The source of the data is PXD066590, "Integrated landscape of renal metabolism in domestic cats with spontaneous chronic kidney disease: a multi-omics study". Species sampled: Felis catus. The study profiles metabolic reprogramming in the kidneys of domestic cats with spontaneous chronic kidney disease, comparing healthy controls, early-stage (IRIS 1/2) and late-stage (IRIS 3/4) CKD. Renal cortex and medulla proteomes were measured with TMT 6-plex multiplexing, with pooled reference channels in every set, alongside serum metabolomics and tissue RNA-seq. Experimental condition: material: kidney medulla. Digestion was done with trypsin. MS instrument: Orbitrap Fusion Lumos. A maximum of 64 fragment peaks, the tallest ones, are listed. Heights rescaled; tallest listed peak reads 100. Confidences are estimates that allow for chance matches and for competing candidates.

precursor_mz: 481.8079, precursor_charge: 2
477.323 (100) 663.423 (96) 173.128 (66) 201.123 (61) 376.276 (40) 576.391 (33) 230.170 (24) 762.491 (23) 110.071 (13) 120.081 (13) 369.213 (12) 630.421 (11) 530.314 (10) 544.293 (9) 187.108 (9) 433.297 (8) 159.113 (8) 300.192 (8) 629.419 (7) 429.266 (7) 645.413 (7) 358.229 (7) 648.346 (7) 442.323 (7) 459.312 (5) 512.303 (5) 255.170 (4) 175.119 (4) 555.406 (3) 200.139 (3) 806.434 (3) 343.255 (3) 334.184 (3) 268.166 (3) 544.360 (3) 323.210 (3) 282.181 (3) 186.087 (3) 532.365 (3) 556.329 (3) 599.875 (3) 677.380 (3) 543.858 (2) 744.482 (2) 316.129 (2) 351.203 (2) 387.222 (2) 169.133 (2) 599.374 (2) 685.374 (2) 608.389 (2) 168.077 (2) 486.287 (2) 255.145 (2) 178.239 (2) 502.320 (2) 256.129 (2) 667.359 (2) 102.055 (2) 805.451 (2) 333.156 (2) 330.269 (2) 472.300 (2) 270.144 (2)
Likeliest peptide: SLVSVTK(tmt)
ID confidence: 95%
Modified residues: a TMT 6/10/11-plex tag on K7 | Cleavages seen: 5 of 6 | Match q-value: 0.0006 | Observed mass: 961.601 Da
Fragment matches: 477.323 (y2), 663.423 (y4), 173.128 (a2), 201.123 (b2), 376.276 (y1), 576.391 (y3), 230.170 (tag ion), 762.491 (y5), 369.213 (b4-H2O), 187.108 (int(VS)), 159.113 (int(VS-CO)), 300.192 (b3), 645.413 (y4-H2O), 459.312 (y2-H2O), 323.210 (y4-H2O²⁺), 282.181 (b3-H2O), 744.482 (y5-H2O), 387.222 (b4), 486.287 (b5)